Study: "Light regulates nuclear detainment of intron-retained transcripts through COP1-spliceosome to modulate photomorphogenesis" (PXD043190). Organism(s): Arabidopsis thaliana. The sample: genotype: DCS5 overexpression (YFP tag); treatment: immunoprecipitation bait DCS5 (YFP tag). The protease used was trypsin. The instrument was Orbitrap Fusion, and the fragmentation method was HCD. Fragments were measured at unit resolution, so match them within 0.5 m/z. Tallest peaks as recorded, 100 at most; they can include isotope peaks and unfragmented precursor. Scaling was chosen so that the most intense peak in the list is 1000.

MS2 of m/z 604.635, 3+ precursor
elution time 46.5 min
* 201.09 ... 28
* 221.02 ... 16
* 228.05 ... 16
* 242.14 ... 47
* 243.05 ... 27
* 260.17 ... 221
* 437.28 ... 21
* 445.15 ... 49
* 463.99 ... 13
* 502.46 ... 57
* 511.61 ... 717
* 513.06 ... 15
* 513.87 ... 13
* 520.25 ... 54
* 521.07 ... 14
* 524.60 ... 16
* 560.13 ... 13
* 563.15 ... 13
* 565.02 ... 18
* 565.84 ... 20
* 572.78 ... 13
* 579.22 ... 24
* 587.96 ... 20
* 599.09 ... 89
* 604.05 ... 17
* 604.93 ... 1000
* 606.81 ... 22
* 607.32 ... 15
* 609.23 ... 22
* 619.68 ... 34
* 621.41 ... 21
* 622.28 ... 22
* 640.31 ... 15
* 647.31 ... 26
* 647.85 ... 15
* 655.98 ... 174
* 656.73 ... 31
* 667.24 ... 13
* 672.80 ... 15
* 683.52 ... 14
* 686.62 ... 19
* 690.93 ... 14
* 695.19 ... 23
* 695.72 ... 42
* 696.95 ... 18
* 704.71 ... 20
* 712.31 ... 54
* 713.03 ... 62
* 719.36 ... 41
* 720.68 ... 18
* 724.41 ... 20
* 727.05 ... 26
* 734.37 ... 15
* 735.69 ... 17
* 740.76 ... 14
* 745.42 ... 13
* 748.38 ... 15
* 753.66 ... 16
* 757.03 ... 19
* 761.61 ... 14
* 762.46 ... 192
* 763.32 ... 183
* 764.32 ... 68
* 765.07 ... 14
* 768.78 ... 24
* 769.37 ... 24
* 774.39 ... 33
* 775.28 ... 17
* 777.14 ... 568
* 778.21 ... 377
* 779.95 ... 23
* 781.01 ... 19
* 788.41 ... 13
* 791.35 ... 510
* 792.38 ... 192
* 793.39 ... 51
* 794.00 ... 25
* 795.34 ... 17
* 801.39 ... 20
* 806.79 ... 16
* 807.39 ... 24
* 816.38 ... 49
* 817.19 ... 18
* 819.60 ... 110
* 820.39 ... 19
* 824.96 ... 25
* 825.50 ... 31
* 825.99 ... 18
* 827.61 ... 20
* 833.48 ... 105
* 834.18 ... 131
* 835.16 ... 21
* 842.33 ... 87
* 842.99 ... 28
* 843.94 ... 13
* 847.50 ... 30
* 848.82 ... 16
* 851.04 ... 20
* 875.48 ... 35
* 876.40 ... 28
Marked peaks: 221.02 (b2); 260.17 (y2); 511.61 (y8^2+); 579.22 (b5); 655.98 (b11^2+); 777.14 (b13^2+); 791.35 (b7); 792.38 (b7 isotope); 833.48 (b14^2+)
Best match: YGSDRPDTRFDLELK
Confidence: confident
Modifications: none; Explained intensity: 38%; Cleavages seen: 6 of 14; Order not fixed by the main ion series: Y1-G2, S3-R5, P6-D7, T8-D11, L12-E13